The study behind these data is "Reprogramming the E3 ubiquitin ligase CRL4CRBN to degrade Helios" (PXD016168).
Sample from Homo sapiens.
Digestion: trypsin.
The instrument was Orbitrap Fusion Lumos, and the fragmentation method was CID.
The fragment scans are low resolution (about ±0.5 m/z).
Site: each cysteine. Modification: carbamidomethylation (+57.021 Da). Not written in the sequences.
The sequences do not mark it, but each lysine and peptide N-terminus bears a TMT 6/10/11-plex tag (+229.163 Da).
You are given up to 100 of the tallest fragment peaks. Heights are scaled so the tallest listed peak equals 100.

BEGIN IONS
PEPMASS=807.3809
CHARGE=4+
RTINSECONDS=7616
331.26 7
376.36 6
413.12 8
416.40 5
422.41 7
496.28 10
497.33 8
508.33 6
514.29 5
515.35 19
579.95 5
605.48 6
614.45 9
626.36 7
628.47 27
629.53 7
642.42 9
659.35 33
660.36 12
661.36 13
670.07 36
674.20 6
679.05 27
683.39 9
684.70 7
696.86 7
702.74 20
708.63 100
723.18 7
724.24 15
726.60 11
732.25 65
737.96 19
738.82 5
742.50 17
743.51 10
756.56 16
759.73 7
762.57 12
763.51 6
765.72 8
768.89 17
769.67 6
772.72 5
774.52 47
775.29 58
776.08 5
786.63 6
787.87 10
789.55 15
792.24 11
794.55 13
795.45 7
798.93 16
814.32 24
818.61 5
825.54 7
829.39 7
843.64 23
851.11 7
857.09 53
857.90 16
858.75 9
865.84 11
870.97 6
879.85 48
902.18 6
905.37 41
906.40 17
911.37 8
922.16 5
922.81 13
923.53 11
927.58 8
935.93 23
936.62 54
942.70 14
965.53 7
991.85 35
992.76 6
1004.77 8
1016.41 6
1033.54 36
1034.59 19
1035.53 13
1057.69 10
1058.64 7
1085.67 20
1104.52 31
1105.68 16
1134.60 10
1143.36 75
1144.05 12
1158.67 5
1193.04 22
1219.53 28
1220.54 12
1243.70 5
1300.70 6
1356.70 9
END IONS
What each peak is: b17³⁺ 708.63, y19²⁺ 1143.36, b18³⁺ 732.25, b21³⁺ 857.09, b14²⁺ 879.85, y6 774.52, y7 905.37, b16³⁺ 670.07, y8 1033.54, y16²⁺ 991.85, y5 659.35, y9 1104.52, y10 1219.53, y11²⁺ 679.05, b4 628.47, b6 843.64, b15²⁺ 935.93, y18²⁺ 1085.67, y8+i 1034.59, b3 515.35, b5 742.50, y7+i 906.40, y9+i 1105.68, y18³⁺ 724.24, b7 942.70, y15²⁺ 922.81, y16³⁺ 661.36, y10+i 1220.54, y19³⁺ 762.57, y5+i 660.36, b8 1057.69, y4 496.28, b5+i 743.51, y11 or y23²⁺ 1356.70, b16²⁺ 1004.77, b8+i 1058.64, b6-H2O 825.54, b4+i 629.53, y8-NH3 1016.41, b2 416.40, b9 1158.67
Candidate peptides:
- VSVINTVDTSHEDMIHDAQMDYYGTR (99%)
Chemical formula: C134[13C]4H213N36[15N]O48S2 | Error: +1.1 ppm | Matched intensity: 61% | Bonds covered: 19 of 25 | Organism: Homo sapiens | Precursor neutral mass: 3225.494 Da